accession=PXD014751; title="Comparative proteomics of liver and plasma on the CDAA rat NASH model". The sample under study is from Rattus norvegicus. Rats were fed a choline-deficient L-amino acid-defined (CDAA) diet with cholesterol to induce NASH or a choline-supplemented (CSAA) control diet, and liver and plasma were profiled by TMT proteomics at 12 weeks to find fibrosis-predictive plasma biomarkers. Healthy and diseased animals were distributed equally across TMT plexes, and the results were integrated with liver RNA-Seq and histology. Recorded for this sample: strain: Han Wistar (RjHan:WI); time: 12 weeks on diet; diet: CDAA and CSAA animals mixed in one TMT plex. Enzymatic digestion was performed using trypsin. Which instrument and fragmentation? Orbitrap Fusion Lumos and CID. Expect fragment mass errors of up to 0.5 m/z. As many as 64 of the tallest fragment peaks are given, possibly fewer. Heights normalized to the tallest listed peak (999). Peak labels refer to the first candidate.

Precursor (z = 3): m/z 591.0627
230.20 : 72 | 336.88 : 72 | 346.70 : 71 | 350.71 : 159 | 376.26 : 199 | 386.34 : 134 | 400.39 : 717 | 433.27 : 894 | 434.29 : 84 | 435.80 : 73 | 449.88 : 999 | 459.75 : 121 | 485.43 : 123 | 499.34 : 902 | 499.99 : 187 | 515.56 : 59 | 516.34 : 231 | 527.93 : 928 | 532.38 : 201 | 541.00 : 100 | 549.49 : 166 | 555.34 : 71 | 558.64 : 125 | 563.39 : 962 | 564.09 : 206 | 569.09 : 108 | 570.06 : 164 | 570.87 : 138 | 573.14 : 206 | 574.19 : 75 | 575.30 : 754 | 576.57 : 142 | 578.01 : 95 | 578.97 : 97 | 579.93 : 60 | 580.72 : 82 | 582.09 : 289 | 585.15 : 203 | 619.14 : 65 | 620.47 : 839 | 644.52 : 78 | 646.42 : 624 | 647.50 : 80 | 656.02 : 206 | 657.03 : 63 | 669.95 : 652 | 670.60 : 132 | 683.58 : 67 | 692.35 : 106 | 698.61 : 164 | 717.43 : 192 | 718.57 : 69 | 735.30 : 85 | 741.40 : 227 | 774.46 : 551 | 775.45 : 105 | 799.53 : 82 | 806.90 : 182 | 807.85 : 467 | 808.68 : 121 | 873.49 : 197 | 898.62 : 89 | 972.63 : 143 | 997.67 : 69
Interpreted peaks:
376.26	y1+
433.27	y2+
532.38	y3+
646.42	y5+
717.43	y6+
774.46	y7+
873.49	y8+
972.63	y9+
799.53	b3+
400.39	b3++
898.62	b4+
449.88	b4++
997.67	b5+
499.34	b5++
527.93	b6++
563.39	b7++
620.47	b9++
669.95	b10++
698.61	b11++
683.58	b2-NH3+
350.71	b2++ or y6-NH3++
585.15	precursor-H2O+++
434.29	y2+ iso1
647.50	y5+ iso1
718.57	y6+ iso1
775.45	y7+ iso1
Candidates, best first: {"[TMT6plex]-K[TMT6plex]LVVVGAGGVGK[TMT6plex]": "99%"}
PTMs: a TMT 6/10/11-plex tag on the N-terminus, a TMT 6/10/11-plex tag on K1 and a TMT 6/10/11-plex tag on K12
Formula: C73[13C]12H150N17[15N]3O19
Theoretical neutral mass: 1770.1700 Da
Mass error: -2.1 ppm
Bond coverage: 8 of 11
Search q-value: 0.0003
Neutral mass: 1770.166 Da
Peptide ends: one end was not made by the enzyme
Residues whose order the peaks leave open: K1-V3